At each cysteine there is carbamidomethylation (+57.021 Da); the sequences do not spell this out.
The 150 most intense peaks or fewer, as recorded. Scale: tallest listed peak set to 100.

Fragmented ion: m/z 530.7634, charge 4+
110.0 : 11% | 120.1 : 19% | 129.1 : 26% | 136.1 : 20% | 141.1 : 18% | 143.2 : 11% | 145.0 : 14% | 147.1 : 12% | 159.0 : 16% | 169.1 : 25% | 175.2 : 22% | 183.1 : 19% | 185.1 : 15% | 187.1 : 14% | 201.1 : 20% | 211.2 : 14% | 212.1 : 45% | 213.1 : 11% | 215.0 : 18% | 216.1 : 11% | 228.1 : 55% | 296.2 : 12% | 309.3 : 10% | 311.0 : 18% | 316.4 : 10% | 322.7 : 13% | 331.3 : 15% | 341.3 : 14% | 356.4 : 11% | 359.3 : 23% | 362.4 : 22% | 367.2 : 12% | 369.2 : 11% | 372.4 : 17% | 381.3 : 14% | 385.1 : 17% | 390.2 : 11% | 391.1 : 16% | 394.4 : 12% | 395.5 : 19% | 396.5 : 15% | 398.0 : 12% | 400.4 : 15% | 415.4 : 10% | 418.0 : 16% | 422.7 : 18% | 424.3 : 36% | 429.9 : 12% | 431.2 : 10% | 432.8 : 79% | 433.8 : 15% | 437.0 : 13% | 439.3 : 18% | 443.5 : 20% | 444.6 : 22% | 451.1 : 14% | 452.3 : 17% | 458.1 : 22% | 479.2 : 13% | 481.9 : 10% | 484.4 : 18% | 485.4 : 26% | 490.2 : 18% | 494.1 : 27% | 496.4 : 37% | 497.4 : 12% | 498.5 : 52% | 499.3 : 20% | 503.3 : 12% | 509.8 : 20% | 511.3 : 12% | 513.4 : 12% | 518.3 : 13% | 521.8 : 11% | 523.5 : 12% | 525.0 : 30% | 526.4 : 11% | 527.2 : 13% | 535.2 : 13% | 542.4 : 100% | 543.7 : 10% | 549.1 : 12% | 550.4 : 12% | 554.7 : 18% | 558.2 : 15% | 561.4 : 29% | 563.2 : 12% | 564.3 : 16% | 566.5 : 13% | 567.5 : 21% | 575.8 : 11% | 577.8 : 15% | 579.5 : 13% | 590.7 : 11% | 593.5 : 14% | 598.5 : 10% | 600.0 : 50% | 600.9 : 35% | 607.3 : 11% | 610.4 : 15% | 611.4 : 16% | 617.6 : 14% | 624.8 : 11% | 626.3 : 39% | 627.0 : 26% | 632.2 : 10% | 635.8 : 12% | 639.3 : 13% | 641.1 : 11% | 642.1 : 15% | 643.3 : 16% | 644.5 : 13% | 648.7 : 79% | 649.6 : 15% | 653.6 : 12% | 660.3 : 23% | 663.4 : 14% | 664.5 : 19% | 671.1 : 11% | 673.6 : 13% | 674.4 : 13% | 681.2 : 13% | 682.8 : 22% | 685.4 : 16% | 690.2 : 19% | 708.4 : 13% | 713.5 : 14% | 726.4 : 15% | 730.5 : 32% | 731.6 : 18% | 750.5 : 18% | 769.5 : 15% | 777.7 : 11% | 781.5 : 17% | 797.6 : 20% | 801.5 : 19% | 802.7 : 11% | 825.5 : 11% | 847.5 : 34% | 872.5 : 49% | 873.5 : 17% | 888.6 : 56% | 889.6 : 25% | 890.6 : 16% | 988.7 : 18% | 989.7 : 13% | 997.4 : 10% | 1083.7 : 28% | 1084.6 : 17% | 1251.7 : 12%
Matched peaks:
- y12³⁺, 432.8
- y12²⁺, 648.7
- y8, 888.6
- y11²⁺, 600.0
- b17-H2O²⁺, 872.5
- b4²⁺, 212.1
- y4, 496.4
- y6, 730.5
- y8 M+1, 889.6
- b13²⁺, 660.3
- y3, 359.3
- y1, 175.2
- b11²⁺, 567.5
- immonium F, 120.1
- y7, 801.5
- b2, 215.0
- y6 M+1, 731.6
- y5, 643.3
- y4 M+1, 497.4
- y7 M+1, 802.7
- b8, 825.5
What it could be:
#1 VDAHGPM[+15.9949]TPPNVSASFHALR [confident, 99%]
Modified residues: oxidation on M7
Elemental formula: C92H142N28O28S
Backbone bonds with an ion: 12 of 19
Protein match: Dipeptidyl peptidase 1 (CPC2, A0A125YLA1)
Organism: Toxoplasma gondii

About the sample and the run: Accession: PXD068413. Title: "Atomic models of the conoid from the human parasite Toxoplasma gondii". The sample analysed here came from Toxoplasma gondii. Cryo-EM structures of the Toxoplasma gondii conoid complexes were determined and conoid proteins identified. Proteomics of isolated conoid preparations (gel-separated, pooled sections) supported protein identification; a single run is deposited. Digestion: trypsin. Spectra from Orbitrap Eclipse. The fragment scans are low resolution (about ±0.5 m/z).